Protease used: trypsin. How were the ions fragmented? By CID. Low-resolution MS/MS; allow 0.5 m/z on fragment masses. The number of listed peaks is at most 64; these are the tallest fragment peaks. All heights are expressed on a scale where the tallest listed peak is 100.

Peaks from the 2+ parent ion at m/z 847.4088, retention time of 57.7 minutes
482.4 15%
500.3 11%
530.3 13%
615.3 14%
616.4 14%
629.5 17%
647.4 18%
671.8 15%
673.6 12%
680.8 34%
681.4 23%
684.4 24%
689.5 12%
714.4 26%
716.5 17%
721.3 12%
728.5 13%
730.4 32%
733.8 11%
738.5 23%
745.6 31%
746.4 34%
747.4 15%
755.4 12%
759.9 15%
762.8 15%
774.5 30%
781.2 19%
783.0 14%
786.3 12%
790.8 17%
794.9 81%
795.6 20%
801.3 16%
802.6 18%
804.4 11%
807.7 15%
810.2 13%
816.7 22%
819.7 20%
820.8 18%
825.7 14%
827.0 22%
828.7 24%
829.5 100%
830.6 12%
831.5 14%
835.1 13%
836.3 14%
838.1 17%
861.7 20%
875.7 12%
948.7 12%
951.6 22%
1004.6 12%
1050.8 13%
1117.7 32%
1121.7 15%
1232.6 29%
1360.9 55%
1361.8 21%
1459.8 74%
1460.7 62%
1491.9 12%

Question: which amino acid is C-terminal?
Serine (S)

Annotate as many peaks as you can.
948.7 is y8 | 783.0 is y14 2+ | 500.3 is b5 | 647.4 is b6 +F | 746.4 is b7 +V | 1004.6 is b9 +EE | 1117.7 is b10 +L | 1232.6 is b11 +D | 1360.9 is b12 +K | 1459.8 is b13 +V | 730.4 is b13 2+ | 794.9 is b14 2+ +E | 482.4 is b5-H2O | 629.5 is b6-H2O | 728.5 is b7-H2O | 747.4 is b7 M+1 | 1361.8 is b12 M+1 | 1460.7 is b13 M+1

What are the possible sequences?
EDLAAFVEELDKVES
Assignment confidence: 0.99
Runners-up: -

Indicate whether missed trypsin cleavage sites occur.
1 found, after K12.